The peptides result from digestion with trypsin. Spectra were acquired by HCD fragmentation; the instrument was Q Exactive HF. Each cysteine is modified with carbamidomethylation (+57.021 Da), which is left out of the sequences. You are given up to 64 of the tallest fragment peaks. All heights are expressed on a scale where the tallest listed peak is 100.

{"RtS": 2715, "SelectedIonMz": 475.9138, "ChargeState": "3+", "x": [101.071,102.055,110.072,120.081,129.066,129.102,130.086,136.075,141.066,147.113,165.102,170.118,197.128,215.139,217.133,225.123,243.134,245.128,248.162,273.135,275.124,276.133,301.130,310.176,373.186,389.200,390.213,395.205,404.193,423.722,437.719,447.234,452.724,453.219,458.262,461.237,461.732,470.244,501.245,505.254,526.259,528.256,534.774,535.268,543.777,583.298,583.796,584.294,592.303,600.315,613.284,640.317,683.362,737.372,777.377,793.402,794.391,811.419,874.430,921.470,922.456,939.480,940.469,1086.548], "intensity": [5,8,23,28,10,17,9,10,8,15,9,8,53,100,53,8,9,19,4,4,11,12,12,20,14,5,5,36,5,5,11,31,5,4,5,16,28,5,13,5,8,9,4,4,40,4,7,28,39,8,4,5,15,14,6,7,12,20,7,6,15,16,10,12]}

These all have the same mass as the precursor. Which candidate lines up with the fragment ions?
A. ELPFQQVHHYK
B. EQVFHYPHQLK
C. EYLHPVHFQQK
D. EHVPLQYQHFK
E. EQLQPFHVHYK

Choice A (ELPFQQVHHYK). Matched b and y ions stand at 13 for A, 2 for B, 2 for C, 2 for D and 5 for E.

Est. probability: 0.99
Peaks accounted for: 101.07 Imm-Q, 102.06 a1, 110.07 Imm-H, 120.08 Imm-F, 129.10 y1-H2O, 130.09 y1-NH3, 136.08 Imm-Y, 147.11 y1, 215.14 a2, 217.13 PF-CO internal, 225.12 b2-H2O, 243.13 b2, 245.13 PF internal, 273.14 HY-CO internal, 275.12 HH internal, 276.13 FQ internal, 301.13 HY internal, 310.18 y2, 373.19 PFQ internal, 395.21 y9³⁺, 404.19 FQQ internal, 447.23 y3, 461.73 y7-NH3²⁺, 470.24 y7²⁺, 501.25 PFQQ internal, 535.27 y8-NH3²⁺, 543.78 y8²⁺, 583.80 y9-NH3²⁺, 584.29 y4, 592.30 y9²⁺, 600.32 PFQQV internal, 640.32 b10²⁺, 683.36 y5, 737.37 PFQQVH internal, 794.39 y6-NH3, 811.42 y6, 922.46 y7-NH3, 939.48 y7, 1086.55 y8